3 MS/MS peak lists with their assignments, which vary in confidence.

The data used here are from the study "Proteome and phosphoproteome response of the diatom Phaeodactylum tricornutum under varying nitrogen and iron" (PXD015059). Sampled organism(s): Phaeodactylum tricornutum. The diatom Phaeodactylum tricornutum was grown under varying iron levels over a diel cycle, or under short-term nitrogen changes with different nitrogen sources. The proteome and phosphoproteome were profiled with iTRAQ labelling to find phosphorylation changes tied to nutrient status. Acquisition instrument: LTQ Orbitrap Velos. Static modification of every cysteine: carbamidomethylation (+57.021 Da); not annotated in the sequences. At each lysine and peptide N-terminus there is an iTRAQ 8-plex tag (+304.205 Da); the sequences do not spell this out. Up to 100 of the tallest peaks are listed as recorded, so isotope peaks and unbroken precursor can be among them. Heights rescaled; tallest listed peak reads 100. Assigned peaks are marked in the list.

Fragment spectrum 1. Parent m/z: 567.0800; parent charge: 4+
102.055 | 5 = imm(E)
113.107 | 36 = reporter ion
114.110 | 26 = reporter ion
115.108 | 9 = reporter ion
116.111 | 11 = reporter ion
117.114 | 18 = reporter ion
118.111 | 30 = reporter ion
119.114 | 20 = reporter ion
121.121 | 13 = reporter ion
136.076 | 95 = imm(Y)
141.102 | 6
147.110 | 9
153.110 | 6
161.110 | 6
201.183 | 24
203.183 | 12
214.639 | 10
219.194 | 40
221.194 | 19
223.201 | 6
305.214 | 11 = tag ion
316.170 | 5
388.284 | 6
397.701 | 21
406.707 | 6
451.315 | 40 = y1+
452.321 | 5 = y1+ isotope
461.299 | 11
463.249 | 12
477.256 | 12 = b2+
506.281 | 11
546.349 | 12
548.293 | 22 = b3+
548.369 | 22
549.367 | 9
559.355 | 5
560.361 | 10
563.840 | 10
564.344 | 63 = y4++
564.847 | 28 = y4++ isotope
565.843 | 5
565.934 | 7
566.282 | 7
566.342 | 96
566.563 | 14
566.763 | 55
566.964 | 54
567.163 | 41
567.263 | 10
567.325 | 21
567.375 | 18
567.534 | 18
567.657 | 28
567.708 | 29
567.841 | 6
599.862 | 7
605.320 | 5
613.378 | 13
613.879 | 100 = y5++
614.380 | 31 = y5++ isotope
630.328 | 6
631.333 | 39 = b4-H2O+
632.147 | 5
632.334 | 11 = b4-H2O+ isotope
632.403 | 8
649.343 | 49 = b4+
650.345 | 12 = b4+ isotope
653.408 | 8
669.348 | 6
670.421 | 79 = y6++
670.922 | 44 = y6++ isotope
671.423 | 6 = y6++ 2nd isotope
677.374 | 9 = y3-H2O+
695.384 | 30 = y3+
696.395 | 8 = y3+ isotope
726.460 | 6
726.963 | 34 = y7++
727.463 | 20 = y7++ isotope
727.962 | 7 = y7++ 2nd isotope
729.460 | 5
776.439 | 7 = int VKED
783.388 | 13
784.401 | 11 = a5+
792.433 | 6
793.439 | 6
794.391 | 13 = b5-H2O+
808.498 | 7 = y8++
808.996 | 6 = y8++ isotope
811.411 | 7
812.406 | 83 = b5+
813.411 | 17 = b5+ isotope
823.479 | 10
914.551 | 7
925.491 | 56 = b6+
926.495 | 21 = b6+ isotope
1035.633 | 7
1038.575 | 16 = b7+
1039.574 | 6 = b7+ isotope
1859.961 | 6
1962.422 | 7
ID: GDATYLIVKEDK via the M+1 peak
Confidence: very high

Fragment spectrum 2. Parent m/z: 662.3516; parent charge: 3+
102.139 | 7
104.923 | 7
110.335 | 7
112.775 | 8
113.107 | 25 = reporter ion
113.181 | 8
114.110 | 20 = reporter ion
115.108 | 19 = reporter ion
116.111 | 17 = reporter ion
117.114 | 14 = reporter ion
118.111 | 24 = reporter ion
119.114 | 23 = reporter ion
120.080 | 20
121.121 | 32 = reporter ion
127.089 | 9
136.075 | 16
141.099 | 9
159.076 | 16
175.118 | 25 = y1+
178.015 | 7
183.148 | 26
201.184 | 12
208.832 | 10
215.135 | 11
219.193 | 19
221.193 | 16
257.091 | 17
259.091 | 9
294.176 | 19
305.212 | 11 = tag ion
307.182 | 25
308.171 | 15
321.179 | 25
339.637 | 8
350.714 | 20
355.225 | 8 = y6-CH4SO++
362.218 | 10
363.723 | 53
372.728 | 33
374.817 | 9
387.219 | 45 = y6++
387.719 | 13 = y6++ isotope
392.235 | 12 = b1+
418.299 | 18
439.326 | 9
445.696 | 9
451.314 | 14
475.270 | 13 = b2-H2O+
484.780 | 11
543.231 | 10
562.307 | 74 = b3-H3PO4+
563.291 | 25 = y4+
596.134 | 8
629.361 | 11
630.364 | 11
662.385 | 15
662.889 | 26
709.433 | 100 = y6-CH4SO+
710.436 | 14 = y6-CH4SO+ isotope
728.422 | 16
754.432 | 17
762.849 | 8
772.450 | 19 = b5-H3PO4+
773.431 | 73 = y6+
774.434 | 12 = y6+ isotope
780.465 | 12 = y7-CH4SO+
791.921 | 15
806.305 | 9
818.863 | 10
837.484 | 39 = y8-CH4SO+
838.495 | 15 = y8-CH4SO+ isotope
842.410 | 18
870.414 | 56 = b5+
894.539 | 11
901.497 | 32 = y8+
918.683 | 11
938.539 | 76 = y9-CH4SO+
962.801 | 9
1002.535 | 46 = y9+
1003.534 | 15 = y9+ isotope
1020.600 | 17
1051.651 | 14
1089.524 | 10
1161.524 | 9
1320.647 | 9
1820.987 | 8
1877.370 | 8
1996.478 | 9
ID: STS[Phospho]PLITGAPLQM[Oxidation]IR
Confidence: moderate
Alternative assignments: ST[Phospho]SPLITGAPLQM[Oxidation]IR (very low)
Localization is not certain.

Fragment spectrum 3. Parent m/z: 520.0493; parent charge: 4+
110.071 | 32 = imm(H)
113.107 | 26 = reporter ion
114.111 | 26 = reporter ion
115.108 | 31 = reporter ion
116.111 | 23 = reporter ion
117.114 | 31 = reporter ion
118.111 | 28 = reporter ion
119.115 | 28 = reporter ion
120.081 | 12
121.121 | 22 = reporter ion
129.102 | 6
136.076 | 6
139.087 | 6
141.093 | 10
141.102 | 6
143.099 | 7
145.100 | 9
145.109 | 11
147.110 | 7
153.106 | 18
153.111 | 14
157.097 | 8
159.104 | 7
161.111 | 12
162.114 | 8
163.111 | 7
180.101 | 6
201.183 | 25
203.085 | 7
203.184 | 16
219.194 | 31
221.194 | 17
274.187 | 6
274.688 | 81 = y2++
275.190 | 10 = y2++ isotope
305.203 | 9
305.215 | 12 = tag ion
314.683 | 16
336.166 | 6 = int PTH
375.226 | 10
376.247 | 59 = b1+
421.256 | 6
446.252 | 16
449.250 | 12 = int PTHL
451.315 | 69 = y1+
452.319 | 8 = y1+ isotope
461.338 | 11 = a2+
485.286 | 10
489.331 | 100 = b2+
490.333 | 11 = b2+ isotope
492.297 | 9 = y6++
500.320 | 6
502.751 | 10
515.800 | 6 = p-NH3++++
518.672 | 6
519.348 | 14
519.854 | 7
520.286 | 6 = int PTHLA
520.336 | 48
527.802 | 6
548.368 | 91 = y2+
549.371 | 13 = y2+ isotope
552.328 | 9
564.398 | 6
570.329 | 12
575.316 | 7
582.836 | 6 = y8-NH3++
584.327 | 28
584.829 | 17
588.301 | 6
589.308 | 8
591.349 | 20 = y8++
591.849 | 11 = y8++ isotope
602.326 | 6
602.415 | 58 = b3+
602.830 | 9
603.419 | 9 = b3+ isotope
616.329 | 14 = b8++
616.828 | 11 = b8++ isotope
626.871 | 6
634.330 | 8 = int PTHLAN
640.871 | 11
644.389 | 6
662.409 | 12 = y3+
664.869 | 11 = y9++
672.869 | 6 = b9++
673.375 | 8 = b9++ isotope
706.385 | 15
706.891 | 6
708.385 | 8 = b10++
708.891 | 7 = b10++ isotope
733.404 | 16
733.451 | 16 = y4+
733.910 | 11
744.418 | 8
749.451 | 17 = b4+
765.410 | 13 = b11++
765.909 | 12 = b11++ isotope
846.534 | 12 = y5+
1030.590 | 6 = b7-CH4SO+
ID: ALLM[Oxidation]M[Oxidation]PTHLANPK
Confidence: very high